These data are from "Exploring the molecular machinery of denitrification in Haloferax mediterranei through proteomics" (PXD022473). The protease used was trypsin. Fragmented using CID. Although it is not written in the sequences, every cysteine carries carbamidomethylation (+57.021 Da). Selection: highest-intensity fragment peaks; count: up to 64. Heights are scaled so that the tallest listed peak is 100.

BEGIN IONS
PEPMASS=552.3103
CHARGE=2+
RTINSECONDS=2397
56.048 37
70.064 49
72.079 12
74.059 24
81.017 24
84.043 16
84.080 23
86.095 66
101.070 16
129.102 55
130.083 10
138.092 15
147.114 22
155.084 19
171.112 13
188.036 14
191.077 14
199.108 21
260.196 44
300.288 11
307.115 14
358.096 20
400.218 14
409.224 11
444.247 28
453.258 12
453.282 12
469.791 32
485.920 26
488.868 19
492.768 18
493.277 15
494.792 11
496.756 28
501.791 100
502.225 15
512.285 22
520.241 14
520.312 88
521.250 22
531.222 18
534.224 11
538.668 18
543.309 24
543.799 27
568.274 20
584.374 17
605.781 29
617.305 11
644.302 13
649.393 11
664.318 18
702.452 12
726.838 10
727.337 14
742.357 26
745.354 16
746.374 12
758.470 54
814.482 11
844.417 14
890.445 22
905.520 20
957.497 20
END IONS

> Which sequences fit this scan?
TPM[Oxidation]GTQIVLK
Certainty: high, 99%
Other contenders: none close

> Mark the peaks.
- 70.064: imm(P)
- 72.079: imm(V)
- 74.059: a1
- 84.080: imm(K-NH3)
- 86.095: imm(L/I)
- 101.070: imm(Q)
- 129.102: y1-H2O
- 147.114: y1
- 171.112: a2
- 199.108: b2
- 260.196: y2
- 400.218: int(GTQI)
- 444.247: y8-H2O²⁺
- 453.258: y8²⁺
- 493.277: y9-NH3²⁺
- 501.791: y9²⁺
- 520.312: parent-CH4SO²⁺
- 531.222: int(PM[Oxidation]GTQ)
- 543.309: parent-H2O²⁺
- 543.799: parent-NH3²⁺
- 568.274: b6-CH4SO
- 644.302: int(PM[Oxidation]GTQI)
- 727.337: b7-H2O
- 745.354: b7
- 758.470: y7
- 844.417: b8
- 905.520: y8
- 957.497: b9

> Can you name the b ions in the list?
b2, b7, b8 and b9.